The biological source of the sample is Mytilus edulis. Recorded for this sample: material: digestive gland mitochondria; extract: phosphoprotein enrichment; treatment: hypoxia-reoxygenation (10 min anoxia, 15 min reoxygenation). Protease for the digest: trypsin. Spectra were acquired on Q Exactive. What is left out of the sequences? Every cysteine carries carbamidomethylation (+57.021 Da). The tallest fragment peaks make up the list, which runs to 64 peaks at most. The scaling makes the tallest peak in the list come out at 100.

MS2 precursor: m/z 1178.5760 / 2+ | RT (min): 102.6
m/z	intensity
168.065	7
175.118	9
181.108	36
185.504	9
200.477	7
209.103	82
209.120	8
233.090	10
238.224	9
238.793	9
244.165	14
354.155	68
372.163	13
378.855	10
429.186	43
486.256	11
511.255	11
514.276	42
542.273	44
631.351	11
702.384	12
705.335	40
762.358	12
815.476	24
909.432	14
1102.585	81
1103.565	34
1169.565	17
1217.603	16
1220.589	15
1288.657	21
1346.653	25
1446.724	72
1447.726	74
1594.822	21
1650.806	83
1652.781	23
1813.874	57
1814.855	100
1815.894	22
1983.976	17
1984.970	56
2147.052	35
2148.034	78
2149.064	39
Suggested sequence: HAYGIYGFGTADSAELASQLQR picked at isotope +1
Reliability: near certain
Runners-up: none
Modifications: none
Theoretical neutral mass: 2354.1291 Da
Observed mass: 2355.137 Da (M+1 peak)
Fragment annotation:
mz,ion
175.118,y1
181.108,a2
209.103,b2
354.155,b3-H2O
372.163,b3
429.186,b4
514.276,a5
542.273,b5
631.351,y5
702.384,y6
705.335,b6
762.358,b7
815.476,y7
909.432,b8
1102.585,y10
1169.565,p-NH3++
1217.603,y11
1288.657,y12
1446.724,y14
1447.726,y14 M+1
1650.806,y16
1813.874,y17
1983.976,y19
1984.970,y19 M+1
2147.052,y20